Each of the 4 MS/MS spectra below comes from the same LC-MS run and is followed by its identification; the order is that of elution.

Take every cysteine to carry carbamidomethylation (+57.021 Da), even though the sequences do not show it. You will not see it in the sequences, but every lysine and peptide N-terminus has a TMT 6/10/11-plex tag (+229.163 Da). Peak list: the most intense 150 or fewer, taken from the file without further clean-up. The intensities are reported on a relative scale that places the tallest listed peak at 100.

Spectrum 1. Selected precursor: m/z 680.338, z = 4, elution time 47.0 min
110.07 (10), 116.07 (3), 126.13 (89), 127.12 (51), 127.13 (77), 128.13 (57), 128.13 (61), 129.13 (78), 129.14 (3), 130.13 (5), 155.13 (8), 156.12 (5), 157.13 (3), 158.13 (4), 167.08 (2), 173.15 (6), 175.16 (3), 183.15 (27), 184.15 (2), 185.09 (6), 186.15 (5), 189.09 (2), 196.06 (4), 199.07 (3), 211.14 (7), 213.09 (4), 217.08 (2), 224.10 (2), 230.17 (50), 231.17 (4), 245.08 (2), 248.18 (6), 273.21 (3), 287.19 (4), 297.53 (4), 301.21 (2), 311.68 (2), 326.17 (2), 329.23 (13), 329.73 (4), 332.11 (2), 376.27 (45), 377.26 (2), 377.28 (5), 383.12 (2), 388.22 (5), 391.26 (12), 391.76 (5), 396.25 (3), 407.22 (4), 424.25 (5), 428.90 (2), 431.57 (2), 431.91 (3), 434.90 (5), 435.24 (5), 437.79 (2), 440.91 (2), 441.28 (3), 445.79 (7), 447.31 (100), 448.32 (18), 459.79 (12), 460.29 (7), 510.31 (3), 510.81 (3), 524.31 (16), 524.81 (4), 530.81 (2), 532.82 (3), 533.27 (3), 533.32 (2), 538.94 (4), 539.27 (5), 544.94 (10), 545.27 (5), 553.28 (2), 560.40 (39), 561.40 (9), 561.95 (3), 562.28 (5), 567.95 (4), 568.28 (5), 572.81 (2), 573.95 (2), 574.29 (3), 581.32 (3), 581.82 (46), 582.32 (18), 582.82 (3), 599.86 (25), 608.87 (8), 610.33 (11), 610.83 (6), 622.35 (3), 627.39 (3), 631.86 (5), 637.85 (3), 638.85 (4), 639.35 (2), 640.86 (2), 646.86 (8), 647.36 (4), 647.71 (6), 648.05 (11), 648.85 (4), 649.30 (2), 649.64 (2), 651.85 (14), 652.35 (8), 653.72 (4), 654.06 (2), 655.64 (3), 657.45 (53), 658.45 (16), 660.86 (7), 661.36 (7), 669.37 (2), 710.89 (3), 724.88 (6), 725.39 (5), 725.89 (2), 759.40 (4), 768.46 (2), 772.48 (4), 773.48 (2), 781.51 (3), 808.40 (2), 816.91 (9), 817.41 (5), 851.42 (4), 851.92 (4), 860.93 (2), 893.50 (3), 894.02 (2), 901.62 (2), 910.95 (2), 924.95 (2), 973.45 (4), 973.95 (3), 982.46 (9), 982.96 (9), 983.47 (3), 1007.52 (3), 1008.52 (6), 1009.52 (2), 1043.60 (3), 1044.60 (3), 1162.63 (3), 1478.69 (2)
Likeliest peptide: GHKHEDGTQS(+79.97)DSEDPLAK (probable, 85%); alternatively GHKHEDGT(+79.97)QSDSEDPLAK (unlikely, 10%)
Ion assignments, taking the likeliest candidate: imm. H 110.07 | reporter 126.13 | reporter 127.12 | reporter 127.13 | reporter 128.13 | reporter 128.13 | reporter 129.13 | reporter 129.14 | reporter 130.13 | internal PL-CO 183.15 | internal PL-CO isotope 184.15 | internal DP-CO 185.09 | internal SE-CO 189.09 | internal SE-H2O 199.07 | internal PL 211.14 | internal DP 213.09 | internal SE 217.08 | tag ion 230.17 | tag ion isotope 231.17 | internal ED 245.08 | b1 287.19 | internal DPL 326.17 | y4 2+ 329.23 | y4 2+ isotope 329.73 | internal DSE 332.11 | y1 376.27 | y1 isotope 377.28 | b6 3+ 388.22 | b3 2+ 391.26 | b3 2+ isotope 391.76 | a2 396.25 | b7 3+ 407.22 | b2 424.25 | b8 3+ 440.91 | y2 447.31 | y2 isotope 448.32 | b4 2+ 459.79 | b4 2+ isotope 460.29 | b5 2+ 524.31 | b5 2+ isotope 524.81 | y3 560.40 | y3 isotope 561.40 | b6-H2O 2+ 572.81 | b6 2+ 581.82 | b6 2+ isotope 582.32 | b6 2+ 2nd isotope 582.82 | b7 2+ 610.33 | b7 2+ isotope 610.83 | b8-H2O 2+ 651.85 | b8-H2O 2+ isotope 652.35 | y4 657.45 | y4 isotope 658.45 | b8 2+ 660.86 | b8 2+ isotope 661.36 | b9 2+ 724.88 | b9 2+ isotope 725.39 | b9 2+ 2nd isotope 725.89 | b10-H3PO4 2+ 759.40 | y5 772.48 | y5 isotope 773.48 | b3 781.51 | b11-H3PO4 2+ 816.91 | b11-H3PO4 2+ isotope 817.41 | b13-H3PO4 2+ 924.95 | b14-H3PO4 2+ 982.46 | b14-H3PO4 2+ isotope 982.96 | b14-H3PO4 2+ 2nd isotope 983.47 | b6 1162.63

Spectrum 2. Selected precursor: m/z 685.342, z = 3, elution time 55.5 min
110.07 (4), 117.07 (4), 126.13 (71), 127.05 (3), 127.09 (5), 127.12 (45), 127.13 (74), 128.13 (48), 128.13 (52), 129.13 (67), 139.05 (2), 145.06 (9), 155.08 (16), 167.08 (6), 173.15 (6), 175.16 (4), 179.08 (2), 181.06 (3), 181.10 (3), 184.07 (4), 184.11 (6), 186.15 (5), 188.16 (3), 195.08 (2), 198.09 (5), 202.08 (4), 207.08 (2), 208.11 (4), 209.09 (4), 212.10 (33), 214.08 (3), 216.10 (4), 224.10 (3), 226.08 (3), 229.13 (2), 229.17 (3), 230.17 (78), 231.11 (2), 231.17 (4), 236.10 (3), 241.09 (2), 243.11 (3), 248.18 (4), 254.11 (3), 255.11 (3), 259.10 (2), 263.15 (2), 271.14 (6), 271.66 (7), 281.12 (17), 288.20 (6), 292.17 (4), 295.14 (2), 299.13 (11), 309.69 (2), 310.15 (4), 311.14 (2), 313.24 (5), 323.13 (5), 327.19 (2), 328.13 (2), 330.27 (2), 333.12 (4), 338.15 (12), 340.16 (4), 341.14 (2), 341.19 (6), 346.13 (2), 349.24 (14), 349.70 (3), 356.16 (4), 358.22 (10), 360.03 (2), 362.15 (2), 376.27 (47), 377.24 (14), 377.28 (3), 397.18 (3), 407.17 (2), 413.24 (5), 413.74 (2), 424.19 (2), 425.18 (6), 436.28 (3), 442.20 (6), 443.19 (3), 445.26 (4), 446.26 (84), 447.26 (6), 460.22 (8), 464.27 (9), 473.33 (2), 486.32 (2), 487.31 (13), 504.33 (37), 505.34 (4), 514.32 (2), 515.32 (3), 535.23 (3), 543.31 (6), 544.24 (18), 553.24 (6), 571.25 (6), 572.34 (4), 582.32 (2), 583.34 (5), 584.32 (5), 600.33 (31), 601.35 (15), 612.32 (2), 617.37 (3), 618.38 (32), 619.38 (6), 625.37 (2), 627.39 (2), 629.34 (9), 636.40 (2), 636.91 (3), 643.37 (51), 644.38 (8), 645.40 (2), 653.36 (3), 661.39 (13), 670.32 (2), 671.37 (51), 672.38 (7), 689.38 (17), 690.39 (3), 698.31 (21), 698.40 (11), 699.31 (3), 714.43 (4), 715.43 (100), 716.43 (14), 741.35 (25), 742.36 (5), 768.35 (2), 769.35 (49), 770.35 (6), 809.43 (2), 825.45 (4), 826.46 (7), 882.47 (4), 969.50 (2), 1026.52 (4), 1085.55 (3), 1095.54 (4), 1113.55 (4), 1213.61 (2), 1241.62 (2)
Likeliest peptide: FS(+79.97)PGAPGGSGSQPNQK (confident, 99%)
Ion assignments: internal GS-CO 117.07 | reporter 126.13 | internal GS-H2O 127.05 | internal PG-CO 127.09 | reporter 127.12 | reporter 127.13 | reporter 128.13 | reporter 128.13 | reporter 129.13 | internal GS 145.06 | internal PG 155.08 | internal GGS-H2O 184.07 | internal PN-CO 184.11 | internal SQ-H2O 198.09 | internal GGS 202.08 | internal PN 212.10 | internal SQ 216.10 | tag ion 230.17 | tag ion isotope 231.17 | internal NQ 243.11 | internal GGSG 259.10 | internal PGGS 299.13 | y3 2+ 309.69 | internal QPN 340.16 | a1 349.24 | y4-NH3 2+ 349.70 | internal PGGSG 356.16 | y4 2+ 358.22 | y1 376.27 | b1 377.24 | y1 isotope 377.28 | internal PGGSGS 443.19 | b2-H3PO4 446.26 | b2-H3PO4 isotope 447.26 | y2-H2O 486.32 | y2-NH3 487.31 | y2 504.33 | y2 isotope 505.34 | b3-H3PO4 543.31 | b2 544.24 | b4-H3PO4 600.33 | y3-NH3 601.35 | y3 618.38 | y3 isotope 619.38 | a4 670.32 | b5-H3PO4 671.37 | b5-H3PO4 isotope 672.38 | b4 698.31 | y4-NH3 698.40 | b4 isotope 699.31 | y4 715.43 | y4 isotope 716.43 | a5 741.35 | a5 isotope 742.36 | b5 769.35 | b5 isotope 770.35 | b7-H3PO4 825.45 | y5-NH3 826.46 | b8-H3PO4 882.47 | b9-H3PO4 969.50 | b10-H3PO4 1026.52 | b11-H3PO4 1113.55

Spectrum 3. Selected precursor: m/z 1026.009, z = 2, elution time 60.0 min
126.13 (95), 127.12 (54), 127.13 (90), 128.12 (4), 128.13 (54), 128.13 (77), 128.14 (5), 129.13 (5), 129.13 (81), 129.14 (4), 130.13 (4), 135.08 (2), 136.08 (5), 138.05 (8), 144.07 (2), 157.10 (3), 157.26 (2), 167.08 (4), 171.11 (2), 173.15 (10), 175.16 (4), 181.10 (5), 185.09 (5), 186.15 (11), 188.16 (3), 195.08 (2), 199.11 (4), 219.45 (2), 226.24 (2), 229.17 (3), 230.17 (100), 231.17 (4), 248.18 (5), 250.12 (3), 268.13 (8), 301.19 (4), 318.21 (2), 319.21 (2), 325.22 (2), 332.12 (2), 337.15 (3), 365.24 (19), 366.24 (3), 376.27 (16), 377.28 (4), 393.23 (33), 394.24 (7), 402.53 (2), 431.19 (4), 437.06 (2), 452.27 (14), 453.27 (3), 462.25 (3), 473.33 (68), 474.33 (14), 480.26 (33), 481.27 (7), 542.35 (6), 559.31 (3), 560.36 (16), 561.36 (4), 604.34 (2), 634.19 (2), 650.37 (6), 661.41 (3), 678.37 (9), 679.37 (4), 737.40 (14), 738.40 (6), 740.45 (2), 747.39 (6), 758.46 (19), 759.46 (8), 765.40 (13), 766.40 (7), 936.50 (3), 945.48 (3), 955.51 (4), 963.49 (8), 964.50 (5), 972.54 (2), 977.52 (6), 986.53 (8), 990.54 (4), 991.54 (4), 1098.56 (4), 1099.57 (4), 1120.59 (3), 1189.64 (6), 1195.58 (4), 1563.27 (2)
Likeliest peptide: YSPTSPTYS(+79.97)PTSPK (confident, 99%)
Ion assignments: reporter 126.13 | reporter 127.12 | reporter 127.13 | reporter 128.12 | reporter 128.13 | reporter 128.13 | reporter 128.14 | reporter 129.13 | reporter 129.13 | reporter 129.14 | reporter 130.13 | imm. Y 136.08 | internal SP-CO 157.10 | internal SP-H2O 167.08 | internal PT-CO 171.11 | internal PT-H2O 181.10 | internal SP 185.09 | internal PT 199.11 | tag ion 230.17 | tag ion isotope 231.17 | a1 365.24 | a1 isotope 366.24 | y1 376.27 | y1 isotope 377.28 | b1 393.23 | b1 isotope 394.24 | a2 452.27 | a2 isotope 453.27 | b2-H2O 462.25 | y2 473.33 | y2 isotope 474.33 | b2 480.26 | b2 isotope 481.27 | y3-H2O 542.35 | b3-H2O 559.31 | y3 560.36 | y3 isotope 561.36 | a4 650.37 | y4 661.41 | b4 678.37 | b4 isotope 679.37 | a5 737.40 | a5 isotope 738.40 | y5-H2O 740.45 | b5-H2O 747.39 | y5 758.46 | y5 isotope 759.46 | b5 765.40 | b5 isotope 766.40 | b7-H2O 945.48 | b7 963.49 | b7 isotope 964.50 | y7-H3PO4 990.54 | y7-H3PO4 isotope 991.54 | b9-H3PO4 1195.58

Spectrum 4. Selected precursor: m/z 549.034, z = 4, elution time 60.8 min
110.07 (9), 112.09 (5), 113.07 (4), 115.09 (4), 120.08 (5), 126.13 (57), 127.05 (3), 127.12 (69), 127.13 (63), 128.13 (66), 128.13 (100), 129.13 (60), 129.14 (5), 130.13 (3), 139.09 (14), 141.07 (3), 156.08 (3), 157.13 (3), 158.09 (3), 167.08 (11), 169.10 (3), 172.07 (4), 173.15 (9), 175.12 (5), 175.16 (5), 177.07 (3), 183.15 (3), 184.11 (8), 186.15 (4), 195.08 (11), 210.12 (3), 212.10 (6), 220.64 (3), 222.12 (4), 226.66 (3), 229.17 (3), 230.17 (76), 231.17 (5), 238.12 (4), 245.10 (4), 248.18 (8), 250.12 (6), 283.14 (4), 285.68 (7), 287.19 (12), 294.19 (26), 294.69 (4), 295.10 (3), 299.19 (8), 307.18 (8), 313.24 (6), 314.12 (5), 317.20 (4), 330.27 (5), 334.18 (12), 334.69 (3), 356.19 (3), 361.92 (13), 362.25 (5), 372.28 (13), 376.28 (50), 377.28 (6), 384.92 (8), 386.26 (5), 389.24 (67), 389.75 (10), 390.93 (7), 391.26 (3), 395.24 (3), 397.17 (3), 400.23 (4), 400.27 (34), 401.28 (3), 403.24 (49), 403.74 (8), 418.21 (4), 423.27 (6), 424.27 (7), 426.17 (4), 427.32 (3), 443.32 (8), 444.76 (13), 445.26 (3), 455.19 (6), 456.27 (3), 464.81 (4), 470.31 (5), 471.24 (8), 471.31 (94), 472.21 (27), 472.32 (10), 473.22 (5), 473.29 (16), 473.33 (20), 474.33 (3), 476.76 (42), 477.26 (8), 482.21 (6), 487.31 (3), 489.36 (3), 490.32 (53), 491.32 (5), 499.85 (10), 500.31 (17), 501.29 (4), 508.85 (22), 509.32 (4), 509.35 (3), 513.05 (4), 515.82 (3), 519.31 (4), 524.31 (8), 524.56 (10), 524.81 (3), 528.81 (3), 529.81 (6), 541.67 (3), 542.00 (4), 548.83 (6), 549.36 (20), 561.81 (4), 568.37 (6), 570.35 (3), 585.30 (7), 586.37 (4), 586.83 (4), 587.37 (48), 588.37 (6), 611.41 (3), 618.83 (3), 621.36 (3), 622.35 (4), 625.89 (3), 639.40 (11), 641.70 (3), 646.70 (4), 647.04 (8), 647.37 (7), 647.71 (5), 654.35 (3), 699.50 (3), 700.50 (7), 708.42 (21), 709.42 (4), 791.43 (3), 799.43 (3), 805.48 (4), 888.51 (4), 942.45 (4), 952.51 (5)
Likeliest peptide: GIAPAS(+79.97)PM(+15.99)LGNASNPNK (confident, 99%)
Ion assignments: reporter 126.13 | reporter 127.12 | reporter 127.13 | reporter 128.13 | reporter 128.13 | reporter 129.13 | reporter 129.14 | reporter 130.13 | tag ion 230.17 | tag ion isotope 231.17 | y3-NH3 2+ 285.68 | b1 287.19 | y3 2+ 294.19 | y3 2+ isotope 294.69 | internal LGNA 356.19 | a2 372.28 | y1 376.28 | y1 isotope 377.28 | b2 400.27 | b2 isotope 401.28 | a3 443.32 | b3 471.31 | b3 isotope 472.32 | y2-NH3 473.29 | y2 490.32 | y2 isotope 491.32 | b4 568.37 | y3-NH3 570.35 | y3 587.37 | y3 isotope 588.37 | a5 611.41 | b5 639.40 | b6-H3PO4 708.42 | b6-H3PO4 isotope 709.42 | b7-H3PO4 805.48 | b8-H3PO4 952.51

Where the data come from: Origin (species): Homo sapiens. Phosphoproteomics of three human biliary tract cancer cell lines treated briefly with the LAT1 inhibitor JPH203 versus untreated controls. Cells were treated for 15 or 30 minutes to find immediate phosphorylation signaling changes. Sample details: material: biliary tract cancer cells; strain: KKU-100; time: 15 min; extract: Fe(III)-IMAC phosphopeptide enrichment. The proteins had been digested by trypsin. Acquisition instrument: Q Exactive.